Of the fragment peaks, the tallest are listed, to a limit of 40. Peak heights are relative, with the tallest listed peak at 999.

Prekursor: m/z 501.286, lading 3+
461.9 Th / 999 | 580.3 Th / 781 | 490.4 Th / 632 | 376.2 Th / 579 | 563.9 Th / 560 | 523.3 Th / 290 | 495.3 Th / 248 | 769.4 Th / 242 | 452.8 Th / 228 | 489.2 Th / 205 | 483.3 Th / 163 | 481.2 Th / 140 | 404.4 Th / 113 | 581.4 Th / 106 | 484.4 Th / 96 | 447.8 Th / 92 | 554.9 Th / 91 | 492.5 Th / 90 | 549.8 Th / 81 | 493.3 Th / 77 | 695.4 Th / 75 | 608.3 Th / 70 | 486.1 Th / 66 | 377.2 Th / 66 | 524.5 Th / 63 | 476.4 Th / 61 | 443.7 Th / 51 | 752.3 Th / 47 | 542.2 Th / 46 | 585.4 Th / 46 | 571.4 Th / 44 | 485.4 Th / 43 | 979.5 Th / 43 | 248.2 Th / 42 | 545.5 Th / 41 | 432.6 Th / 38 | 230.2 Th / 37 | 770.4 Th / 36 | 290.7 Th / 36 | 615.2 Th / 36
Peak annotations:
ion	m/z
y3^2	290.7
y1 or a2	376.2
y5^2	404.4
y6^2	447.8
b7-H2O^2	452.8
b7^2	461.9
b8-H2O^2	481.2
b8^2	490.4
p-H2O^3	495.3
y2	523.3
y8^2	549.8
b9-H2O^2	554.9
b9^2	563.9
y3	580.3
y3 13C	581.4
b4	608.3
b5	695.4
b6	752.3
b8	979.5
Leading candidate: [TMT6plex]-SSGFSGK[Acetyl]GFK[TMT6plex] (0.99)
PTMs: a TMT 6/10/11-plex tag on the N-terminus, acetylation on K7 and a TMT 6/10/11-plex tag on K10; Elemental formula: C63[13C]8H110N14[15N]2O19; Calculated monoisotopic mass: 1500.8342 Da; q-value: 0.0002; Protein: Probable ATP-dependent RNA helicase DDX46 (DDX46, Q7L014); Protein positions: 770-779; Measured neutral mass: 1500.836 Da

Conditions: Sample source (organism): Homo sapiens. Conditions of this sample: material: cells; health: high grade serous ovarian cancer; extract: acetyl-lysine peptide enrichment (acetylome); multiplexed conditions: cell line pairs (platinum-sensitive and resistant), carboplatin 8 h, 24 h or vehicle, plus bridge channel. Digestion protease: trypsin. Tandem mass spectra were obtained on Orbitrap Fusion by means of CID fragmentation. Fragment m/z values are accurate only to about 0.5.